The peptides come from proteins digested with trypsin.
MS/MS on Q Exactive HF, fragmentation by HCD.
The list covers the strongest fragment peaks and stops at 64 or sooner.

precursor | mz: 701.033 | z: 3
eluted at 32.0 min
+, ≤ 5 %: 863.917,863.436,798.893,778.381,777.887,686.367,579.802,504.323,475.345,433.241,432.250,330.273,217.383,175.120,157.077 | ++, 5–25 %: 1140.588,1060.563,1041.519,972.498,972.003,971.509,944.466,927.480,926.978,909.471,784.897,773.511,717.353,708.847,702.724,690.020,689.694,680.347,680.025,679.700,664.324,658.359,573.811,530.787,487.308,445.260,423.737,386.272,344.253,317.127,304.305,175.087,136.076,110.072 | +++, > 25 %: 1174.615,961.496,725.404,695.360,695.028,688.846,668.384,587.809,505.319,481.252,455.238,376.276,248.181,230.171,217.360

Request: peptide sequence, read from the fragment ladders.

The precursor's neutral mass is 2100.077 Da, given m/z 701.033 and charge 3+.

The y ions, taken from the C-terminus, build up from water plus a proton (19.018):
y1 376.276: +357.258 = K(+229.16)
y2 505.319: +129.043 = E
y3 668.384: +163.065 = Y
y4 725.404: +57.020 = G
y? 927.480: +202.076 = a gap that may be A + M, or D + S, or T + T (this step gives no order)
y? 1041.519: +114.039 = N
y? 1140.588: +99.069 = V
Gap between the last y ion and the whole peptide (MH+): 960.50 = a gap, left open

From the N-terminus, the b series, with one proton (1.007) as its origin:
b1 386.272: +385.265 = R with the terminal +229.16
b? 961.496: +575.224 = a gap, left open
b? 1060.563: +99.067 = V
b? 1174.615: +114.052 = N

That gives (+229.16)-R{575.224}VN{202.076}GYEK(+229.16); these steps do not settle the rest.

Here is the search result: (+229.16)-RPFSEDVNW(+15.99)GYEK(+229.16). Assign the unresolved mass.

- PFSED: calculated 575.223, observed 575.224
- W(+15.99): calculated 202.074, observed 202.076
The peptide's calculated mass is 2100.068 Da.

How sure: 90%
Ion assignments: imm. Y at 136.076, intact tag at 230.171, NW(+15.99) internal at 317.127, y1 at 376.276, b1 at 386.272, b5(2+) at 423.737, y5-H2O(2+) at 455.238, b6(2+) at 481.252, y2-H2O at 487.308, y2 at 505.319, b7(2+) at 530.787, b8(2+) at 587.809, y3 at 668.384, b9(2+) at 688.846, precursor-H2O(3+) at 695.028, precursor-NH3(3+) at 695.360, b10-NH3(2+) at 708.847, b10(2+) at 717.353, y4 at 725.404, b11(2+) at 798.893, y5-H2O at 909.471, y5 at 927.480, b6-NH3 at 944.466, b6 at 961.496, y6 at 1041.519, b7 at 1060.563, y7 at 1140.588, b8 at 1174.615